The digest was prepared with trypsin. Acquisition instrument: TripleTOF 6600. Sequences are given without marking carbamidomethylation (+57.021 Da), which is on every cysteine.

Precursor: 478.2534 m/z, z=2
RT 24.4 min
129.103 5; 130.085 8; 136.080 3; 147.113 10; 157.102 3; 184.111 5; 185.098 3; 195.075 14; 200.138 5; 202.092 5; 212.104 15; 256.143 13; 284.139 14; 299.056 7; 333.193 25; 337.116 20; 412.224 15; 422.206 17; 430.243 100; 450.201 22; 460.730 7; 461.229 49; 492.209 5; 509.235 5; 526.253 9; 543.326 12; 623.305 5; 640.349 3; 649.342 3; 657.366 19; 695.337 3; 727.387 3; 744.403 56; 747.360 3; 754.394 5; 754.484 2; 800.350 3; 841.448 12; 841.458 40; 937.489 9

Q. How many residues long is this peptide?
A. Length: 8 residues.

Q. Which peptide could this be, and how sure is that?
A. NPSNLPWK
Certainty: very strong, 99%

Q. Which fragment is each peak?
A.
* 129.10 = y1-H2O
* 130.09 = y1-NH3
* 147.11 = y1
* 184.11 = a2
* 195.08 = b2-NH3
* 212.10 = b2
* 256.14 = internal PW-CO
* 284.14 = internal PW
* 333.19 = y2
* 412.22 = y7-H2O 2+
* 430.24 = y3
* 509.24 = b5-NH3
* 526.25 = b5
* 543.33 = y4
* 623.31 = b6
* 640.35 = y5-NH3
* 657.37 = y5
* 727.39 = y6-NH3
* 744.40 = y6
* 841.46 = y7

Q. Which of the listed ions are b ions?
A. b2, b5 and b6.

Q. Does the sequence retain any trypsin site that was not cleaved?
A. None present.

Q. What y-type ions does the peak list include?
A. y1, y2, y3, y4, y5, y6 and y7.

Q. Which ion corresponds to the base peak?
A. Ion: y3. m/z: 430.243. Corresponds to the last 3 residues (PWK), charge 1+.